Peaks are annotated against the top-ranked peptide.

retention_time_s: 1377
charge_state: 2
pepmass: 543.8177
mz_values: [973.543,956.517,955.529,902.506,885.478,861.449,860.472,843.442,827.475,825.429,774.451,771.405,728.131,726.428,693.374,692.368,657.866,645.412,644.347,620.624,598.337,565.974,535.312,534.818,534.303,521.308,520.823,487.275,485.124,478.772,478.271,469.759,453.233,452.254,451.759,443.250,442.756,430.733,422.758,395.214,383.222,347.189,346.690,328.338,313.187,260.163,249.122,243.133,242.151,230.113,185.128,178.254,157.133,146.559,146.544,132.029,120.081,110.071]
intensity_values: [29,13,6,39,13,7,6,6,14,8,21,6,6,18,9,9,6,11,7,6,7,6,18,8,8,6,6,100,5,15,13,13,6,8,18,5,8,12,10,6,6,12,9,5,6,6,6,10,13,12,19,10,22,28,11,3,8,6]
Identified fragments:
260.16	y(2) +QL
645.41	y(5) +RKT
774.45	y(6) +E
902.51	y(7) +Q
451.76	y(7)++
973.54	y(8) +A
487.28	y(8)++
185.13	b(2) +IA
313.19	b(3) +Q
598.34	b(5) +ER
726.43	b(6) +K
827.48	b(7) +T
955.53	b(8) +Q
478.27	b(8)++
242.15	y(2)-H2O
243.13	y(2)-NH3
885.48	y(7)-NH3
442.76	y(7)-H2O++
443.25	y(7)-NH3++
956.52	y(8)-NH3
469.76	b(8)-NH3++
157.13	a(2)
534.82	precursor-H2O++
535.31	precursor-NH3++
230.11	TQ internal
478.77	b(8)++ M+1
Leading candidate: IAQERKTQL
ID confidence: 0.99
PTMs: none | Elemental formula: C46H83N15O15 | Calculated mass: 1085.6193 Da | Mass error: +1.4 ppm | Matched intensity: 65% | Cleavages seen: 8 of 8 | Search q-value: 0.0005 | Protein match: RING-type E3 ubiquitin-protein ligase PPIL2 (PPIL2, Q13356) | Neutral mass: 1085.621 Da

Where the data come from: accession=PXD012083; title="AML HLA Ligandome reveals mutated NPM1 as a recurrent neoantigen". Sample: Homo sapiens. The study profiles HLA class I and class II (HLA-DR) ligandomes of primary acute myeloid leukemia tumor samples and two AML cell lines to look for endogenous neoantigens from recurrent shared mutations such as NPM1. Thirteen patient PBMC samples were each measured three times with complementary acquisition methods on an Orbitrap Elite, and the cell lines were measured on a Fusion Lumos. Recorded for this sample: clinical group: acute myeloid leukemia; extract: HLA-bound peptides (immunoprecipitation). No protease digestion was performed before the peptides were measured. These are HCD spectra.